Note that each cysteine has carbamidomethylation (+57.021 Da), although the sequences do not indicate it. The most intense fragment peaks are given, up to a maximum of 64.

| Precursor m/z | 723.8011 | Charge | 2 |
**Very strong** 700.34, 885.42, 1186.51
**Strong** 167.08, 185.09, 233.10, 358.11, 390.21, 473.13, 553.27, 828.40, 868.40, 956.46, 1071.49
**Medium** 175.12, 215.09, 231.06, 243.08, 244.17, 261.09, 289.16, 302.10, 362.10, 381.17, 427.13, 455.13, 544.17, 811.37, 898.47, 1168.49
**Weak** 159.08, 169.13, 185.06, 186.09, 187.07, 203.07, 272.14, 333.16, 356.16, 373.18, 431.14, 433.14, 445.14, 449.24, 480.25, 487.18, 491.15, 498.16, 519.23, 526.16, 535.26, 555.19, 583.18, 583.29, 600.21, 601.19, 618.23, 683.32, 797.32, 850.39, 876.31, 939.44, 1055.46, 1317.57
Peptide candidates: {"EMN(+0.98)DAGQFYTNR": "99%"}
Molecular formula: C60H87N17O23S; Calculated mass: 1445.5881 Da; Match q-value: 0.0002; Measured neutral mass: 1445.588 Da
Annotated peaks:
| m/z | ion |
|---|---|
| 885.42 | y7 |
| 1186.51 | y10 |
| 700.34 | y5 |
| 956.46 | y8 |
| 1071.49 | y9 |
| 553.27 | y4 |
| 473.13 | b4-H2O |
| 233.10 | a2 |
| 390.21 | y3 |
| 828.40 | y6 |
| 358.11 | b3-H2O |
| 868.40 | y7-NH3 |
| 243.08 | b2-H2O |
| 175.12 | y1 |
| 544.17 | b5-H2O |
| 289.16 | y2 |
| 231.06 | int. N(+0.98)D |
| 302.10 | int. N(+0.98)DA |
| 1168.49 | y10-H2O |
| 362.10 | int. MN(+0.98)D |
| 811.37 | y6-NH3 |
| 261.09 | b2 |
| 373.18 | y3-NH3 |
| 601.19 | b6-H2O |
| 272.14 | y2-NH3 |
| 683.32 | y5-NH3 |
| 939.44 | y8-NH3 |
| 186.09 | int. GQ |
| 203.07 | int. N(+0.98)D-CO |
| 187.07 | int. DA |
| 535.26 | y4-H2O |
| 333.16 | int. GQF |
| 491.15 | b4 |
| 159.08 | int. DA-CO |
| 433.14 | int. MN(+0.98)DA |

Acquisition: The study covers Spodoptera frugiperda and Trichoplusia ni. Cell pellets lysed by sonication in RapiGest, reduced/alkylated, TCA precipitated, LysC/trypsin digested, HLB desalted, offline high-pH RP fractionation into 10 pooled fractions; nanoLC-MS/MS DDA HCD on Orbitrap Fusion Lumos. Sample details: strain: High Five; material: cells; extract: tryptic peptides, high pH reversed-phase prefractionated; method: MaxQuant Andromeda peak list, HCD FTMS. Digestion protease: trypsin. The peak lists were processed by MaxQuant, which moves fragments of known charge to their 1+ m/z.